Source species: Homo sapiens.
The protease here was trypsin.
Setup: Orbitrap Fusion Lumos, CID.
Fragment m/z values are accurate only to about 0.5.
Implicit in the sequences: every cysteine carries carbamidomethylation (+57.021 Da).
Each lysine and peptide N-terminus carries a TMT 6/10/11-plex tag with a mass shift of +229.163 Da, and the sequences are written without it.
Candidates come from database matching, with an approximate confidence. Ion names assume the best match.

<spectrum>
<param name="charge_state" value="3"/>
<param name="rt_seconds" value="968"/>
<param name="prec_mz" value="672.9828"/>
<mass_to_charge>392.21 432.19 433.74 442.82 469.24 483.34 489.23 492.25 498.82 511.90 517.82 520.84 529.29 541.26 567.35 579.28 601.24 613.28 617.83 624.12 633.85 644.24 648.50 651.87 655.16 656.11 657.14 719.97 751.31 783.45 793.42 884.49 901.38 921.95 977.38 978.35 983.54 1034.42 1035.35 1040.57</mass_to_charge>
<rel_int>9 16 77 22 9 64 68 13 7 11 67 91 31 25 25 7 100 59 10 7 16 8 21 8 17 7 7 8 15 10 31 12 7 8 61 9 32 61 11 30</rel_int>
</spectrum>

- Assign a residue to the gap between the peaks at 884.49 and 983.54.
  A residue mass of 99.07, that of valine (V), matches the observed gap of 99.05.

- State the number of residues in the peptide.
  Its length is 16 residues.

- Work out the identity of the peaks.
  b5(2+) = 392.21, y3 = 432.19, b6(2+) = 442.82, y8(2+) = 489.23, b7(2+) = 492.25, b8-18(2+) = 511.90, y9(2+) = 517.82, b8(2+) = 520.84, y10(2+) = 567.35, y4 = 579.28, y11(2+) = 617.83, b10(2+) = 633.85, b12(2+) = 719.97, y6 = 751.31, b5 = 783.45, b13(2+) = 793.42, b6 = 884.49, b15(2+) = 921.95, y8 = 977.38, y8+i = 978.35, b7 = 983.54, y9 = 1034.42, y9+i = 1035.35, b8 = 1040.57

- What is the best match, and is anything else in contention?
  {"HSTEVTVGPEGDM[Oxidation]PCR": "99%"}

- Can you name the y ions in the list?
  y3, y4, y6, y8, y9, y10 and y11.

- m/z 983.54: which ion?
  m/z 983.54 corresponds to b7, i.e. the first 7 residues (HSTEVTV), charge 1+.